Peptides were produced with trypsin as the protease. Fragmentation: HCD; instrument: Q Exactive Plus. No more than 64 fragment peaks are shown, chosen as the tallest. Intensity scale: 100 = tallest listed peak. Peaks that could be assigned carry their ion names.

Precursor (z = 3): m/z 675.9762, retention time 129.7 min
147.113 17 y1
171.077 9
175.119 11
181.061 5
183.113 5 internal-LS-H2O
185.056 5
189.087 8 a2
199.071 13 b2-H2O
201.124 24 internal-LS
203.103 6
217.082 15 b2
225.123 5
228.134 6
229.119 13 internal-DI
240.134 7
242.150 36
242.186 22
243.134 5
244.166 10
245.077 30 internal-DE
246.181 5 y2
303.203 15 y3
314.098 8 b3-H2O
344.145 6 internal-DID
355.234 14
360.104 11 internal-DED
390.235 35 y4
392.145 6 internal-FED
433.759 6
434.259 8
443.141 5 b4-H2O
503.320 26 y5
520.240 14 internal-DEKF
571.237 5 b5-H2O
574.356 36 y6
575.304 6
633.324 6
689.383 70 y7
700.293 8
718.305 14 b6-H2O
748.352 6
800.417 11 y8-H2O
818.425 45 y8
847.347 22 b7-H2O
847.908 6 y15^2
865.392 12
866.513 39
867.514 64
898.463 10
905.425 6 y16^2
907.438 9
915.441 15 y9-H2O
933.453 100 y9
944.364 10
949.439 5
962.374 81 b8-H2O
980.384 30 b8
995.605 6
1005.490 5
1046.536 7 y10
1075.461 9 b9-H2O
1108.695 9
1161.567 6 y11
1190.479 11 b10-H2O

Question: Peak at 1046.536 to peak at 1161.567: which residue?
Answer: Gap 115.031: aspartate (D), residue mass 115.027.

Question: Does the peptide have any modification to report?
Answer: No reportable modification.

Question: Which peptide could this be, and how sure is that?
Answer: ESDEKFEDIDEDALSGVK, almost certain

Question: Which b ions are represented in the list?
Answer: b2 and b8.

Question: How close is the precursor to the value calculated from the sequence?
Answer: Expected m/z 675.9760; deviation +0.3 ppm.

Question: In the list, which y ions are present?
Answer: y1, y2, y3, y4, y5, y6, y7, y8, y9, y10, y11, y15 and y16.

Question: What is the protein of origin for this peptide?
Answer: Titin (clone 1.14, B7Z0I8), residues 1870 to 1887.